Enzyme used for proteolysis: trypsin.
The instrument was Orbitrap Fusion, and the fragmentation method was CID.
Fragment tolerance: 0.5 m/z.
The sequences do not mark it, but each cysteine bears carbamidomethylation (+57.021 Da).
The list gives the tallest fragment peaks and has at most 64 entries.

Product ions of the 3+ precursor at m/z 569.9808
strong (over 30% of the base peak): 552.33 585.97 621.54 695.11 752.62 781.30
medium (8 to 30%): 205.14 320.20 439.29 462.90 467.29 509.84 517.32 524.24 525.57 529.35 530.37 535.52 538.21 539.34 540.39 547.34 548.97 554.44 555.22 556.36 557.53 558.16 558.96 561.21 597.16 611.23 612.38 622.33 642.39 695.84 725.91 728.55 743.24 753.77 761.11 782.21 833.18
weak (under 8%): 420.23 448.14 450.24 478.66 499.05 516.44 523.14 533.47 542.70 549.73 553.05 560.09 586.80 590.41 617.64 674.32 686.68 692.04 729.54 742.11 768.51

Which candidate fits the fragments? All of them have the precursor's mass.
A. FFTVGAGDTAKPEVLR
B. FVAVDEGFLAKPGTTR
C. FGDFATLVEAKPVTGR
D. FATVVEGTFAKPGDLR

C, namely FGDFATLVEAKPVTGR.

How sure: almost certain, 99%
Fragment assignments:
752.62  y(14)++
621.54  y(12)++
781.30  y(15)++
695.11  y(13)++
585.97  y(11)++
529.35  y(5)
538.21  b(5)
320.20  b(3)
535.52  y(10)++
467.29  b(4)
205.14  b(2)
539.34  b(5) iso1
728.55  y(7)
590.41  b(11)++